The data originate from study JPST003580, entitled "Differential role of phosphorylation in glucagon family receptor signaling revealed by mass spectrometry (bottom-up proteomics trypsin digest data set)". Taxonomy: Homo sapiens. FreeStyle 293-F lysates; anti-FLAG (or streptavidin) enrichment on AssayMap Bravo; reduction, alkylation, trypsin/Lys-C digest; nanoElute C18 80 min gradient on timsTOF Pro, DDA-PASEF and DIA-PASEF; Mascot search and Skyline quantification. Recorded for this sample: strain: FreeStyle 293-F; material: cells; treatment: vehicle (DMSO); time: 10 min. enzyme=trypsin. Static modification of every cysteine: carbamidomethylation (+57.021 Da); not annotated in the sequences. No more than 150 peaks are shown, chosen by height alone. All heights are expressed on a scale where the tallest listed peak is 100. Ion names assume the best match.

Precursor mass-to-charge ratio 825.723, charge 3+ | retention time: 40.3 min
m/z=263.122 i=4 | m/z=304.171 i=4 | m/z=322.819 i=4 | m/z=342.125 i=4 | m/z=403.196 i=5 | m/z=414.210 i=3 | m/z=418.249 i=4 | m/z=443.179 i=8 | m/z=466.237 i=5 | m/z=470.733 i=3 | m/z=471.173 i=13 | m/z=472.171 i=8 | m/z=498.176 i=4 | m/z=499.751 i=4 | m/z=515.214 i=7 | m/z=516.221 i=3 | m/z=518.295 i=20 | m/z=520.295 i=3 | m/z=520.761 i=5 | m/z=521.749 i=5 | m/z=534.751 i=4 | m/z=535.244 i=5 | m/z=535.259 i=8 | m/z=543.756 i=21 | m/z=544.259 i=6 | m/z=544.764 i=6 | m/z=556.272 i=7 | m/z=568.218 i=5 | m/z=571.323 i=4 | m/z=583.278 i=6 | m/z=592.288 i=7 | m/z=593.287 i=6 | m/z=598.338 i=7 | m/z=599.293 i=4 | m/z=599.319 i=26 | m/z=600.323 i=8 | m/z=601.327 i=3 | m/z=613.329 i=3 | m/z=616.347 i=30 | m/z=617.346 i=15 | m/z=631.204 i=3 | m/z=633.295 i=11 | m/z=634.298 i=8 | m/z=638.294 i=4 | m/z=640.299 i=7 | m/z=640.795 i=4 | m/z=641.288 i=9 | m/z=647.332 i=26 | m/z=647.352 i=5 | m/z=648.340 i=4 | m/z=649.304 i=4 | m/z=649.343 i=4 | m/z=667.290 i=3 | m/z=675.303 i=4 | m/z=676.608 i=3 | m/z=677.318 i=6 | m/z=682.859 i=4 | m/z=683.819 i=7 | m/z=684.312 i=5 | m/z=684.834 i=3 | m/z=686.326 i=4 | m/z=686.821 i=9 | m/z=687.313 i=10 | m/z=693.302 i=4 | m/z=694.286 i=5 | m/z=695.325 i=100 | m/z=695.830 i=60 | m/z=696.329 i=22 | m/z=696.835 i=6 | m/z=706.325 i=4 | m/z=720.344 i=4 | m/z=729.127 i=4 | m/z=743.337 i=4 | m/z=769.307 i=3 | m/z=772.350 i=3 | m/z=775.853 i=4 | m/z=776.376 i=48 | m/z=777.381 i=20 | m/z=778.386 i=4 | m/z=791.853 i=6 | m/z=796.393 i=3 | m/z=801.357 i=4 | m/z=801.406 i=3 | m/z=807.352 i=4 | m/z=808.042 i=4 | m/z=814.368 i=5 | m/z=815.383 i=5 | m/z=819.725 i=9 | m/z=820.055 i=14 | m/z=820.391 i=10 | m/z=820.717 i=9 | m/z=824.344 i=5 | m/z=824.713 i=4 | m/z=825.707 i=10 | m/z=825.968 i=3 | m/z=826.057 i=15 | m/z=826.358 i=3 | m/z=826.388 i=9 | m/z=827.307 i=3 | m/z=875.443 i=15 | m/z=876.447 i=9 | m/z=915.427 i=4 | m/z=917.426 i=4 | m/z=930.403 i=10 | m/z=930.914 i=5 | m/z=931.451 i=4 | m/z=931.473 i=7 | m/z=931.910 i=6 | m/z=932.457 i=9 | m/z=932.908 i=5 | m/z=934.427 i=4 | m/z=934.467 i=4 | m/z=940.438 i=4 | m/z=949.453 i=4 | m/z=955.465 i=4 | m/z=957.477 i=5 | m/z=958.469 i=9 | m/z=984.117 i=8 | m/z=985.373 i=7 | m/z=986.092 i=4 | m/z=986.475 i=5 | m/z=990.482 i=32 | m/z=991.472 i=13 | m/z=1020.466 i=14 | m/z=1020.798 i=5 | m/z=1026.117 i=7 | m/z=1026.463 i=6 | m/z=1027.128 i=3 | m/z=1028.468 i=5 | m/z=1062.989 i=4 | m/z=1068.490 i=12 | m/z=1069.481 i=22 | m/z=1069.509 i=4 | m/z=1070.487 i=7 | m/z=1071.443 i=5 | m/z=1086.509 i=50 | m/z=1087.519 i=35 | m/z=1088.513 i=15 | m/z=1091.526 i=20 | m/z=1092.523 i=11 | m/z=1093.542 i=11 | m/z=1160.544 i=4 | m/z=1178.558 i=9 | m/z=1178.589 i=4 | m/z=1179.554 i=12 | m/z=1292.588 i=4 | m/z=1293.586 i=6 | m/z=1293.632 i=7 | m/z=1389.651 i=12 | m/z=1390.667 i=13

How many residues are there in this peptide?
Its length is 21 residues.

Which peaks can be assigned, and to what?
518.30 y4, 647.33 y5, 776.38 y6, 875.44 y7, 990.48 y8, 1091.53 y9, 1178.56 y10, 1292.59 y11, 1389.65 y12, 695.33 y12(2+), 930.40 y16(2+), 1028.47 y18(2+), 616.35 b5, 957.48 b8, 1086.51 b9, 543.76 b9(2+), 592.29 b10(2+), 649.30 b11(2+), 743.34 b13(2+), 1160.54 y10-H2O, 638.29 y11-NH3(2+), 686.33 y12-H2O(2+), 686.82 y12-NH3(2+), 403.20 b3-NH3, 598.34 b5-H2O, 599.32 b5-NH3, 940.44 b8-NH3, 1068.49 b9-H2O, 1069.48 b9-NH3, 534.75 b9-H2O(2+), 535.24 b9-NH3(2+), 583.28 b10-H2O(2+), 640.30 b11-H2O(2+), 683.82 b12-H2O(2+), 791.85 b14-H2O(2+), 819.73 precursor-H2O(3+), 471.17 int(PDEE), 667.29 int(PVPDEE), 544.26 b9(2+) 13C, 544.76 b9(2+) 13C2, 600.32 b5-NH3 13C, 601.33 b5-NH3 13C2, 617.35 b5 13C, 640.80 b11-H2O(2+) 13C, 648.34 y5 13C, 695.83 y12(2+) 13C, 696.33 y12(2+) 13C2, 696.84 y12(2+) 13C3, 777.38 y6 13C, 778.39 y6 13C2, 820.06 precursor-H2O(3+) 13C, 820.39 precursor-H2O(3+) 13C2, 876.45 y7 13C, 1070.49 b9-NH3 13C, 1087.52 b9 13C, 1088.51 b9 13C2, 1092.52 y9 13C, 1179.55 y10 13C, 1293.59 y11 13C, 1390.67 y12 13C

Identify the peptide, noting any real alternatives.
QYKPVPDEEPNSTDVEETLER (confident)

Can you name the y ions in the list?
y4, y5, y6, y7, y8, y9, y10, y11, y12, y16 and y18.

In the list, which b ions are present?
b5, b8, b9, b10, b11 and b13.

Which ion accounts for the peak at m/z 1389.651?
Peak at m/z 1389.651, assigned y12: the last 12 residues (PNSTDVEETLER), charge 1+.

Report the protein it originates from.
Tropomodulin-1 (TMOD1, P28289), residues 169 to 189.